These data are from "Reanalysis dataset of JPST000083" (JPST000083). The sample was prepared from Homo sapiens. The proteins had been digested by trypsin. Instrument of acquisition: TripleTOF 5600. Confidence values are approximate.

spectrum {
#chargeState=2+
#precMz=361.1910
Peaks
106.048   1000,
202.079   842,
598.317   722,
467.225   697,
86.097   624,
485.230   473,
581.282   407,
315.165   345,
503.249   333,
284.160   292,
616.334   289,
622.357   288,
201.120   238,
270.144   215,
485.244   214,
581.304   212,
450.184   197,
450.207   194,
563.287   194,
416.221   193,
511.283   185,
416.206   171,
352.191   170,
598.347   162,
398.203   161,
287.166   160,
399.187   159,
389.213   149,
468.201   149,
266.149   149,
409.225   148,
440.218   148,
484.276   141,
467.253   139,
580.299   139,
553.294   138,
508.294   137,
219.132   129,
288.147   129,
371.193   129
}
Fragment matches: immonium L/I 86.10, y1 106.05, y2-H2O 201.12, b2 202.08, y2 219.13, b3 315.17, p-H2O^2 352.19, b4-H2O 398.20, b4-NH3 399.19, b4 416.22, b5-H2O 485.23, b5 503.25, b6-H2O 598.32, b6 616.33
Best hit: SNITSLS [99%]
Formula: C29H52N8O13
Mass error: +2.9 ppm
Share of listed intensity explained: 52%
Precursor neutral mass: 720.367 Da
Residues whose order the peaks leave open: S1-N2